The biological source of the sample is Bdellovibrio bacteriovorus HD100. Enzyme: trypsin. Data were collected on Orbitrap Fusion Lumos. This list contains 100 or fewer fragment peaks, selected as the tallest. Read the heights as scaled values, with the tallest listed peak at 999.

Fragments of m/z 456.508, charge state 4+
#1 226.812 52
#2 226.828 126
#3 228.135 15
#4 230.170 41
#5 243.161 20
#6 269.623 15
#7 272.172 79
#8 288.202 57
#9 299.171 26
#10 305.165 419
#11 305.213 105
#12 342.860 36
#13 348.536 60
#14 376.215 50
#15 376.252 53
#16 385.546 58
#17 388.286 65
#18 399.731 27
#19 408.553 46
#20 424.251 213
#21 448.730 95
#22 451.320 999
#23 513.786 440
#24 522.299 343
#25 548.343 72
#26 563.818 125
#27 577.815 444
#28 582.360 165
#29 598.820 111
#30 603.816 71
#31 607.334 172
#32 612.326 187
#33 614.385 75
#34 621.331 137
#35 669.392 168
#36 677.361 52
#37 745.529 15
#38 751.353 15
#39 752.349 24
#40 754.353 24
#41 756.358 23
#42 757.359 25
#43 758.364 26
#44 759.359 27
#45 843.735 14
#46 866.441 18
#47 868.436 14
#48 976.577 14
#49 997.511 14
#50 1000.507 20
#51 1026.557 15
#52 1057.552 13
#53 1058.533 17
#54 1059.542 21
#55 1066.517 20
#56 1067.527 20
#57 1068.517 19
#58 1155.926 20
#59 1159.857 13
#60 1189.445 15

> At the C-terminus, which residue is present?
K (lysine).

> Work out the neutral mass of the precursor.
First m/z − 1.00728, then × 4: 1822.003 Da.

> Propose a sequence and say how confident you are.
(tmtpro)-AHREDLQSMK(tmtpro), 98%

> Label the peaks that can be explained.
- y1, 451.32
- y2, 582.36
- y3, 669.39
- b1, 376.25
- b4++, 399.73
- b5+++, 305.17
- b6, 1026.56
- b6++, 513.79
- b6+++, 342.86
- b7++, 577.82
- b7+++, 385.55
- b8++, 621.33
- b5-NH3++, 448.73
- b8-H2O++, 612.33
- whole tag, 305.21

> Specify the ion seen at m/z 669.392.
The peak at m/z 669.392 is y3: the last 3 residues (SMK), charge 1+.